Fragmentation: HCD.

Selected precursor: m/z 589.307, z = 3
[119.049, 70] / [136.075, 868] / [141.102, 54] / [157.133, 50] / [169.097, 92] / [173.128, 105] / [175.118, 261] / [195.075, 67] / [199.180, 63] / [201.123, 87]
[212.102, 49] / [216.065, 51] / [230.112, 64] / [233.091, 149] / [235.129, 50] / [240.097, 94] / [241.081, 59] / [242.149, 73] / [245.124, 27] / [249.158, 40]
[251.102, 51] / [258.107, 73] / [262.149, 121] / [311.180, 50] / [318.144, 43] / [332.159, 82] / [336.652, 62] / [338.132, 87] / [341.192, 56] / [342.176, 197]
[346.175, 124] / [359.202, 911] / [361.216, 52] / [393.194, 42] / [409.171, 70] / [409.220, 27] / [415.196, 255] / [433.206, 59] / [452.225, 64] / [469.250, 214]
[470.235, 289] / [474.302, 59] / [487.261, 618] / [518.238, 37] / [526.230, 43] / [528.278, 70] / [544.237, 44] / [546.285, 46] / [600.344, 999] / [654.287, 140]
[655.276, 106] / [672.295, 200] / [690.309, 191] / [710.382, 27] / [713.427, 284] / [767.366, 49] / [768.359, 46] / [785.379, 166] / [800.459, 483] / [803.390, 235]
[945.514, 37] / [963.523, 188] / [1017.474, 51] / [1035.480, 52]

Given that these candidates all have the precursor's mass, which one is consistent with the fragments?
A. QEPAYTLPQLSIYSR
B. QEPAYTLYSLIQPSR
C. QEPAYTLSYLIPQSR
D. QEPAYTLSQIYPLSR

Candidate B, QEPAYTLYSLIQPSR. Matches among the b and y ions: 6 for A, 11 for B, 9 for C and 6 for D.

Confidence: confident, 99%
Marked peaks: imm(Y) = 136.075, int(PA-CO) = 141.102, int(PA) = 169.097, int(SL-CO) = 173.128, y1 = 175.118, int(SL) = 201.123, a2 = 230.112, int(YS-H2O) = 233.091, y4-H2O^2+ = 235.129, b2-H2O = 240.097, b2-NH3 = 241.081, int(IQ) = 242.149, y2-NH3 = 245.124, int(YS) = 251.102, b2 = 258.107, y2 = 262.149, int(PAY) = 332.159, b3-NH3 = 338.132, y3-H2O = 341.192, y3-NH3 = 342.176, y3 = 359.202, b4-NH3 = 409.171, int(PAYT) = 433.206, y4-H2O = 469.250, y4-NH3 = 470.235, y4 = 487.261, y5 = 600.344, b6-H2O = 672.295, b6 = 690.309, y6 = 713.427, b7-H2O = 785.379, y7 = 800.459, b7 = 803.390, y8-H2O = 945.514, y8 = 963.523, b9-H2O = 1035.480